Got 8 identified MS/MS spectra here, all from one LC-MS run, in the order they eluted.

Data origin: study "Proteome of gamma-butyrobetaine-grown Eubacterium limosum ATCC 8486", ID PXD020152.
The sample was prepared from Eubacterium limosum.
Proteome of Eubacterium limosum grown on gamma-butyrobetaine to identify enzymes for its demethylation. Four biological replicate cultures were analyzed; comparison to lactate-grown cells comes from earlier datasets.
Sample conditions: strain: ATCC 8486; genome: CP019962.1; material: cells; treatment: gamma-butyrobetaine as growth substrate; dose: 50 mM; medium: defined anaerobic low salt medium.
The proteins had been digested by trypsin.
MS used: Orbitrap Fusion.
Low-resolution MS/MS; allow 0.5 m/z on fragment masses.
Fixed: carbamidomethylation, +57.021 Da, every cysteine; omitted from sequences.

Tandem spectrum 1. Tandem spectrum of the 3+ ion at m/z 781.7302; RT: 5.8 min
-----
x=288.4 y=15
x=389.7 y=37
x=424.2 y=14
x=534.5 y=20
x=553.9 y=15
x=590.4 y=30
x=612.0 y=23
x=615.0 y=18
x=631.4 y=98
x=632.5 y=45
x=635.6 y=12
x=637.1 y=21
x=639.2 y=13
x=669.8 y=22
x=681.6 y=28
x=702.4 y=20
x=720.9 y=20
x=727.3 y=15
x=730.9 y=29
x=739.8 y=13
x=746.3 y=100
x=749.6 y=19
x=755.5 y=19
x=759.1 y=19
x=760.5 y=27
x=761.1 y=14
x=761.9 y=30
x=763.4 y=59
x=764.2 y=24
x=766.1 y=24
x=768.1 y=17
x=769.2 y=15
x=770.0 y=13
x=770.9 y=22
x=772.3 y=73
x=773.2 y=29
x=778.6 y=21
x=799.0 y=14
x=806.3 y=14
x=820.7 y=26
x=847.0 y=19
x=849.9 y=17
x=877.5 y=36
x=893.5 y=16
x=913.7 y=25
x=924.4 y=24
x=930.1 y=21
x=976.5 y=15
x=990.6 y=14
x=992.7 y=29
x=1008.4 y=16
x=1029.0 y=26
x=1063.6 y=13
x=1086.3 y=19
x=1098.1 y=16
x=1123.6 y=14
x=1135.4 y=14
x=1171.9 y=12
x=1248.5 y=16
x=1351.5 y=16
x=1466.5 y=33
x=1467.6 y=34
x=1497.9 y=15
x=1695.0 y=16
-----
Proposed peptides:
1. TYVLLAESEESEDVFPFVIR (secure, 99%)
Neutral mass: 2342.169 Da
Ions assigned:
288.4: y2
534.5: y4
631.4: y5
778.6: y6
389.7: y6++
992.7: y8
669.8: y11++
990.6: y17++
590.4: b5
1135.4: b10
612.0: b11++
1351.5: b12
1029.0: b18++
760.5: y6-H2O
1466.5: b13 or y12
632.5: y5 iso1

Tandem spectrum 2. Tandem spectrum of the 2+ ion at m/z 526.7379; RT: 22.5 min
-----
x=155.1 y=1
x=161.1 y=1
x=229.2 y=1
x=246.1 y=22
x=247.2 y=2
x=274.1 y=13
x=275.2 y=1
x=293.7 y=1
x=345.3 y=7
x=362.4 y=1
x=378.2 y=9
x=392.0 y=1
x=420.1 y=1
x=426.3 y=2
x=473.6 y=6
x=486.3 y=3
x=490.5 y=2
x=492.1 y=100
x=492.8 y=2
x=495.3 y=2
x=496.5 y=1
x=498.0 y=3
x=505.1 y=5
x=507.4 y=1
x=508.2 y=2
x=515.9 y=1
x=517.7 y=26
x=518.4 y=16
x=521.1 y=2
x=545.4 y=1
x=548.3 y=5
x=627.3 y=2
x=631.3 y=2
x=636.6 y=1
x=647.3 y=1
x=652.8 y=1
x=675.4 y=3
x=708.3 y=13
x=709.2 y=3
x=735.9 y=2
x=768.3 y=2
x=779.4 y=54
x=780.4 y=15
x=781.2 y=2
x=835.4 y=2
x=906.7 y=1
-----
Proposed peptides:
1. CIACGICAK (secure, 99%)
Neutral mass: 1051.461 Da
Ions assigned:
378.2: y3
548.3: y5
708.3: y6
779.4: y7
274.1: b2
345.3: b3
505.1: b4
675.4: b6
835.4: b7
246.1: a2
517.7: p-H2O++
709.2: y6 iso1
780.4: y7 iso1

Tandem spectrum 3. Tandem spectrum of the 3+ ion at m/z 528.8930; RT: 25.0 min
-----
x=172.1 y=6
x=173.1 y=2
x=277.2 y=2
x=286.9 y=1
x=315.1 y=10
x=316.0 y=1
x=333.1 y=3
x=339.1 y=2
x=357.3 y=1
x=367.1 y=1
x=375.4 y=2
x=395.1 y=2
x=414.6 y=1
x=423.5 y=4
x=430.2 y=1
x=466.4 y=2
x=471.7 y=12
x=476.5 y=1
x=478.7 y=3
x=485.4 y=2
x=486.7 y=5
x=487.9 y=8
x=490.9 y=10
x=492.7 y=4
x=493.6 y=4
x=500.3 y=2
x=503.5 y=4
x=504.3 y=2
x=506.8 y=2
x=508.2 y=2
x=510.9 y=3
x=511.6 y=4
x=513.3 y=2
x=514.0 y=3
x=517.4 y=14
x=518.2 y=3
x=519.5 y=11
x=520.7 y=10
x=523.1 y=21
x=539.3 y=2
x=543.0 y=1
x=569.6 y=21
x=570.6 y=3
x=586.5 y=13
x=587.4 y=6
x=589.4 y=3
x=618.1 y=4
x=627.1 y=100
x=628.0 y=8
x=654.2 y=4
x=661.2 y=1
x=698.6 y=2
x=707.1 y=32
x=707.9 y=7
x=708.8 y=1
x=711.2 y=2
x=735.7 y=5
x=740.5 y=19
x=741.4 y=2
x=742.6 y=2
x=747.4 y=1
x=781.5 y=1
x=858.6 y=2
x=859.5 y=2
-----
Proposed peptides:
1. DGCDYEVEVYAHK (secure, 99%)
Neutral mass: 1583.657 Da
Ions assigned:
423.5: y7++
487.9: y8++
569.6: y9++
627.1: y10++
707.1: y11++
471.7: y11+++
490.9: y12+++
333.1: b3
315.1: b3-H2O
523.1: p-H2O+++

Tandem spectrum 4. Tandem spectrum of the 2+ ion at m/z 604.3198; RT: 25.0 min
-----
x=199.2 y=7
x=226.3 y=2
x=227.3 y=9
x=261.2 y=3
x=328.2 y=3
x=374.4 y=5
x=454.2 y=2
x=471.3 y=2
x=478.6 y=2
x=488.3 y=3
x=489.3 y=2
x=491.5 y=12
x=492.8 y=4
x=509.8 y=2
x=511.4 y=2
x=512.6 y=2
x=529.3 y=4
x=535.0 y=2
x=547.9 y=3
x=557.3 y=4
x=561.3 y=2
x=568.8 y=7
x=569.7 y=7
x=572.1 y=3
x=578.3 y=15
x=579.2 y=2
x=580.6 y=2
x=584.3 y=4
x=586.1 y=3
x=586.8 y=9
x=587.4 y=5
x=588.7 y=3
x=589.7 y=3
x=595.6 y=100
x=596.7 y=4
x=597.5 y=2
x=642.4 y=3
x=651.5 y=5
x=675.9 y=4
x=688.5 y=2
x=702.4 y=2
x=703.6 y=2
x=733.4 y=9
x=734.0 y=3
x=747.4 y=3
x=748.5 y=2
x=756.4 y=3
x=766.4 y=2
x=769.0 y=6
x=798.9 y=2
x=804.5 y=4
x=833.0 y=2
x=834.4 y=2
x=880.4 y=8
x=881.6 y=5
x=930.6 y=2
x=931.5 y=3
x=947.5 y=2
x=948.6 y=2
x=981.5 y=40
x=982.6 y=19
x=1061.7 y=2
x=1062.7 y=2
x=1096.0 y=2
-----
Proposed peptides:
1. ILTNDYNLNK (secure, 99%)
Neutral mass: 1206.625 Da
Ions assigned:
261.2: y2
374.4: y3
488.3: y4
651.5: y5
766.4: y6
880.4: y7
981.5: y8
491.5: y8++
547.9: y9++
227.3: b2
328.2: b3
557.3: b5
834.4: b7
947.5: b8
471.3: y4-NH3
702.4: b6-H2O
930.6: b8-NH3
199.2: a2
529.3: a5
595.6: p-H2O++
881.6: y7 iso1
982.6: y8 iso1

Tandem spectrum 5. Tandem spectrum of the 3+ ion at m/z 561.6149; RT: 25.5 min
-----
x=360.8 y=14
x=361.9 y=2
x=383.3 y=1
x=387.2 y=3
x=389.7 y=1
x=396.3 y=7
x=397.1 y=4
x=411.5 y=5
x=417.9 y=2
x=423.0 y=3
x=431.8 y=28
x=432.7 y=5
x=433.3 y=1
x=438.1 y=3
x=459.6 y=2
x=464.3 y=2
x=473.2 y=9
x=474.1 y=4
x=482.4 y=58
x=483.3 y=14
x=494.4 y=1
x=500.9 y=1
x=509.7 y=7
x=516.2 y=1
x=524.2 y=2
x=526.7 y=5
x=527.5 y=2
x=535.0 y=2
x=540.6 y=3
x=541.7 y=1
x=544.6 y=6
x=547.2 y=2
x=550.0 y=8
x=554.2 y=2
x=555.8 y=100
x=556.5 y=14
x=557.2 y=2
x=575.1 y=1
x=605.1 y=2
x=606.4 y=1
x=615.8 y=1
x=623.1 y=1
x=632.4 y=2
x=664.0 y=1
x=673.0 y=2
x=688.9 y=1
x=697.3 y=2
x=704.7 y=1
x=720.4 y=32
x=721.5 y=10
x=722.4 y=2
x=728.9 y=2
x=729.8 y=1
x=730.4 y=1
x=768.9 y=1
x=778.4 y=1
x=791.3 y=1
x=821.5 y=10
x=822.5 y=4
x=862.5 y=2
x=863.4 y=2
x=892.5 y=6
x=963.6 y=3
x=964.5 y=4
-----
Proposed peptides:
1. AHHTSWAATPVFTEK (secure, 99%)
Neutral mass: 1681.823 Da
Ions assigned:
720.4: y6
821.5: y7
411.5: y7++
892.5: y8
396.3: b7++
862.5: b8
431.8: b8++
360.8: b6++ or y6++
473.2: b9-H2O++ or y9-H2O++
482.4: b9++ or y9++
555.8: p-H2O+++
721.5: y6 iso1
822.5: y7 iso1
863.4: b8 iso1

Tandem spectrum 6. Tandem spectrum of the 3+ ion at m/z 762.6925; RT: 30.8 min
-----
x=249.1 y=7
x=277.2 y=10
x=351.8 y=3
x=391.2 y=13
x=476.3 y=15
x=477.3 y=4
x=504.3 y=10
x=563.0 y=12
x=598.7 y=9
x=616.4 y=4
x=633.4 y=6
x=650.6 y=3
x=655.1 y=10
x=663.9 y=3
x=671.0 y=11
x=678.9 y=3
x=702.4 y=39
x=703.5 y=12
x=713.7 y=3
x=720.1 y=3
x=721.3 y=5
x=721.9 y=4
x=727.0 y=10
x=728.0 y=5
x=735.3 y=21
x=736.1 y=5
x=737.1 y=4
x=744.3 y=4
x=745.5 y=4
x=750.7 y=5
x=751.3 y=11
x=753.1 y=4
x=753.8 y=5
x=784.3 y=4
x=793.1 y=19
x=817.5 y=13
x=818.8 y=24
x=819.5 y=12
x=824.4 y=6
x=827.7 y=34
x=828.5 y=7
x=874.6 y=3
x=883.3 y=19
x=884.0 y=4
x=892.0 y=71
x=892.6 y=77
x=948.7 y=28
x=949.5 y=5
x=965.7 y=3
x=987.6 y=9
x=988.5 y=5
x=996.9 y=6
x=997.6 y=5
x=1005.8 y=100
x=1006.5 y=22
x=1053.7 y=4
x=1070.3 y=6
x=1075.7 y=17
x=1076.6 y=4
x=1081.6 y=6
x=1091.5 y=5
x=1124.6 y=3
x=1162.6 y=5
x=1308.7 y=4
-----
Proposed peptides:
1. FENIEQGCLAHGIDPEAMVR (secure, 99%)
Neutral mass: 2285.056 Da
Ions assigned:
476.3: y4
702.4: y6
351.8: y6++
817.5: y7
987.6: y9
1124.6: y10
563.0: y10++
598.7: y11++
1308.7: y12
655.1: y12++
827.7: y15++
892.0: y16++
948.7: y17++
1005.8: y18++
671.0: y18+++
277.2: b2
391.2: b3
504.3: b4
633.4: b5
1091.5: b9
1162.6: b10
650.6: b11++
678.9: b12++
793.1: b14++
616.4: b5-NH3
744.3: b6-NH3
249.1: a2
735.3: b13++ or y13++
477.3: y4 iso1
703.5: y6 iso1
988.5: y9 iso1

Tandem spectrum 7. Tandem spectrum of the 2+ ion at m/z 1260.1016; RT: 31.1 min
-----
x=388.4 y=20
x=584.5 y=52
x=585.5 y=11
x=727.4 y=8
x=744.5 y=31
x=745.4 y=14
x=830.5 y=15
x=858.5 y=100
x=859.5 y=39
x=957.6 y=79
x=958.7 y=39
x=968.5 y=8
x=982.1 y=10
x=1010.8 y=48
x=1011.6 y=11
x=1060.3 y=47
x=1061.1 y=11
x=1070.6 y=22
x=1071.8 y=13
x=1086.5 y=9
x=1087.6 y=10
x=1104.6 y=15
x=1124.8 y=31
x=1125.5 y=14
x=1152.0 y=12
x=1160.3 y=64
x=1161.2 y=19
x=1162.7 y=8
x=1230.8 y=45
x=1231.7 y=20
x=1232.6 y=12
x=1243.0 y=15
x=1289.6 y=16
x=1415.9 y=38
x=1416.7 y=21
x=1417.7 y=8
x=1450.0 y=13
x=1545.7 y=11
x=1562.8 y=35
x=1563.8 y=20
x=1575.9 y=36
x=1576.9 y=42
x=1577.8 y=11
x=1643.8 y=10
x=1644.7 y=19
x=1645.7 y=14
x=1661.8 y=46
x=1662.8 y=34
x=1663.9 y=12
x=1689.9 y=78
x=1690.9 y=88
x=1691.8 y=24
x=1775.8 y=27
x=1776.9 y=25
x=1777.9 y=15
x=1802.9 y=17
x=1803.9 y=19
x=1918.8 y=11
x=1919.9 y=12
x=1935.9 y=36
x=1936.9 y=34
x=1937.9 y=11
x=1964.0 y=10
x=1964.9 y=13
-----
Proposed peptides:
1. SIAEVGCINCGQCIVNCPVGALK (secure, 99%)
Neutral mass: 2518.189 Da
Ions assigned:
388.4: y4
584.5: y6
744.5: y7
858.5: y8
957.6: y9
1070.6: y10
1230.8: y11
1415.9: y13
1575.9: y14
1689.9: y15
1802.9: y16
982.1: y17++
1010.8: y18++
1060.3: y19++
1124.8: y20++
1160.3: y21++
830.5: b8
1104.6: b10
1289.6: b12
1562.8: b14
1661.8: b15
1775.8: b16
1935.9: b17
727.4: y7-NH3
1086.5: b10-H2O
1087.6: b10-NH3
1545.7: b14-NH3
1643.8: b15-H2O
1644.7: b15-NH3
1918.8: b17-NH3
585.5: y6 iso1
745.4: y7 iso1
859.5: y8 iso1
958.7: y9 iso1
1071.8: y10 iso1
1231.7: y11 iso1
1416.7: y13 iso1
1563.8: b14 iso1
1576.9: y14 iso1
1645.7: b15-NH3 iso1
1662.8: b15 iso1
1690.9: y15 iso1
1776.9: b16 iso1
1803.9: y16 iso1
1919.9: b17-NH3 iso1
1936.9: b17 iso1

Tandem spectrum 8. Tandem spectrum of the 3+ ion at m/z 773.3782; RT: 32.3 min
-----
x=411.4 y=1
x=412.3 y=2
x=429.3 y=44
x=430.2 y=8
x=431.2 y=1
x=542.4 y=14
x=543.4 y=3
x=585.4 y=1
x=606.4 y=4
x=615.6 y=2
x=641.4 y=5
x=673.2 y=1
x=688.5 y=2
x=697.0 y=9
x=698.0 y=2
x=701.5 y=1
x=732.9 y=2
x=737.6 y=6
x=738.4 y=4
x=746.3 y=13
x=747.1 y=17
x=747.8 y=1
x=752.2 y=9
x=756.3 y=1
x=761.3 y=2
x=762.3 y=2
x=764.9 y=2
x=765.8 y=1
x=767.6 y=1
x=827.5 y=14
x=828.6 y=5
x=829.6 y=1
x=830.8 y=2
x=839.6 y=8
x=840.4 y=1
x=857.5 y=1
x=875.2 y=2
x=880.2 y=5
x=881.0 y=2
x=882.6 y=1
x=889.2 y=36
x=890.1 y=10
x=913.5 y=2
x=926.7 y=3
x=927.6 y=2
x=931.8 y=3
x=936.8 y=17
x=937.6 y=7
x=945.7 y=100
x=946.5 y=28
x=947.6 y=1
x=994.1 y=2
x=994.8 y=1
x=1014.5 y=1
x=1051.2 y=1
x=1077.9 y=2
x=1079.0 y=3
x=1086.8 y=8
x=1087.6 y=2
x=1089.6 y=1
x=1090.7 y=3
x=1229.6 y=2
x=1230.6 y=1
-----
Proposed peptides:
1. HSNVFDWQGSAYVGEVIPNAK (secure, 99%)
Neutral mass: 2317.113 Da
Ions assigned:
429.3: y4
542.4: y5
641.4: y6
827.5: y8
926.7: y9
1089.6: y10
697.0: b12++
746.3: b13++
839.6: b15++
889.2: b16++
945.7: b17++
1086.8: b20++
412.3: y4-NH3
606.4: b11-H2O++
936.8: b17-H2O++
430.2: y4 iso1
543.4: y5 iso1
828.6: y8 iso1
927.6: y9 iso1